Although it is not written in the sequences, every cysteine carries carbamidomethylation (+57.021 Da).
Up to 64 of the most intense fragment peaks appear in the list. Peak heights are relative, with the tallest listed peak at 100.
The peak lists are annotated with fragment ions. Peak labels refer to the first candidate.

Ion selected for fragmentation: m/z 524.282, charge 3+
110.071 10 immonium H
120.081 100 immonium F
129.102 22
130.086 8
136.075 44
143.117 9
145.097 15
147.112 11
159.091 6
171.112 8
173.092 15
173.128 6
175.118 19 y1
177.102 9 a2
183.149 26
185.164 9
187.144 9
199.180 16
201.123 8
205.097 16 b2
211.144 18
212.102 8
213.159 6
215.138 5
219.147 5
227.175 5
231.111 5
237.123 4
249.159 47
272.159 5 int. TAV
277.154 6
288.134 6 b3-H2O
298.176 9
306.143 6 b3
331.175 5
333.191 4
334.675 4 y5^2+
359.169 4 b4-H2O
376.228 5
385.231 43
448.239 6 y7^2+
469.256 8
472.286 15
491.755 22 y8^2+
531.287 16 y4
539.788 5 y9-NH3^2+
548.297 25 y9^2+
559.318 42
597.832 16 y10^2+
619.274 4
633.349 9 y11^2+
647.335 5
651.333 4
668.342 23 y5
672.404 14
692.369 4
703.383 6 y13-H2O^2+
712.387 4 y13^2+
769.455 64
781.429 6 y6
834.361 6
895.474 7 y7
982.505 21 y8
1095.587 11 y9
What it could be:
1. FGTAVLSNLHNLER	0.99
Mods: none
Theoretical neutral mass: 1569.8263 Da
Bonds covered: 11 of 13
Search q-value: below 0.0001
Protein match: Uncharacterized protein (A0A7M7R287)
Order not shown by the fragments: N11-E13

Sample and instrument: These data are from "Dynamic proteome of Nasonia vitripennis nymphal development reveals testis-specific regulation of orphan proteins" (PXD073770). Material from Nasonia vitripennis was analysed. The proteins had been digested by trypsin. Spectrometer: Q Exactive HF.